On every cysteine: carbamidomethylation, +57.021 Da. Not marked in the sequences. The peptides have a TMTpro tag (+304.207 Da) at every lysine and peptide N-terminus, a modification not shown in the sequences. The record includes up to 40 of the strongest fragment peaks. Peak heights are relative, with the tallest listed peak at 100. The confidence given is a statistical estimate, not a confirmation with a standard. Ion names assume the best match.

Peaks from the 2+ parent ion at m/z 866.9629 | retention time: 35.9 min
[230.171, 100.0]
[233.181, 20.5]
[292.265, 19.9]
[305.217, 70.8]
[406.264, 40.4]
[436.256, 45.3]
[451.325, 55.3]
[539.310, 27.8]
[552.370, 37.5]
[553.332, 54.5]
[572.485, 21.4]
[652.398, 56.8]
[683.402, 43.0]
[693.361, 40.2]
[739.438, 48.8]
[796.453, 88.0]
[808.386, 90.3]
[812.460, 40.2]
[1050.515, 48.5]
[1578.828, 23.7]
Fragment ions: {"y1": 451.33, "y2": 552.37, "y4": 812.46, "b1": 436.26, "b3": 693.36, "b4": 808.39, "b6": 1050.52, "tag ion": 305.22}
ID: MQEDIEMTK
P(correct): 99%
Modified residues: only the fixed ones
Chemical formula: C61[13C]14H127N13[15N]4O24S2
Calculated mass: 1731.9032 Da
Precursor error: +4.6 ppm

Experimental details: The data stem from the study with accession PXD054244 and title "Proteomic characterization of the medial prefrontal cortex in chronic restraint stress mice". Sample species: Mus musculus. The sample: material: medial prefrontal cortex. The peptides come from proteins digested with trypsin. MS instrument: Orbitrap Fusion Lumos.